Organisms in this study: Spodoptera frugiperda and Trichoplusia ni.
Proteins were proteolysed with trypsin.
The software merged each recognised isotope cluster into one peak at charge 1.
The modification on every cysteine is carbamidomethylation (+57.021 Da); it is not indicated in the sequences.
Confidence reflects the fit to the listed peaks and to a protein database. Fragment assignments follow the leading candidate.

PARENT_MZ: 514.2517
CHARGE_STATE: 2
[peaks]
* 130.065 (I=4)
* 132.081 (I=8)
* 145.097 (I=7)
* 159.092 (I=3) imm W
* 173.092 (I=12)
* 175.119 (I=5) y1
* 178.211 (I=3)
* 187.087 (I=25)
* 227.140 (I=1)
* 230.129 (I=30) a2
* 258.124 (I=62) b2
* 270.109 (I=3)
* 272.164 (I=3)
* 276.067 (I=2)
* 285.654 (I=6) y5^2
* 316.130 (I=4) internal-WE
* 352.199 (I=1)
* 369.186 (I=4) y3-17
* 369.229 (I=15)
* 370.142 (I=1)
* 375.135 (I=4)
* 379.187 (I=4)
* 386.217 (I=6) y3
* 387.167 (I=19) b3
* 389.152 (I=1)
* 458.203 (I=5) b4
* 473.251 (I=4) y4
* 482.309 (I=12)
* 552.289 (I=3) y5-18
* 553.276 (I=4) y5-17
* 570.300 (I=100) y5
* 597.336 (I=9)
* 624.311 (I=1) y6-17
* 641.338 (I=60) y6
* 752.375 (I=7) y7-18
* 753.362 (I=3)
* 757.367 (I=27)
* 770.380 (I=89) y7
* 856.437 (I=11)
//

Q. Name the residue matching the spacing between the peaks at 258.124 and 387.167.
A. Gap of 129.043 observed, consistent with residue mass 129.043 for glutamate (E).

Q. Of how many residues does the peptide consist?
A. 9 amino acid residues.

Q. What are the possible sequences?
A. AWEAPSPNR
Chance of being right: 0.99

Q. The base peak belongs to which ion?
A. m/z 570.300 is assigned as y5, that is, the last 5 residues (PSPNR), charge 1+.

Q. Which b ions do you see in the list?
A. b2, b3 and b4.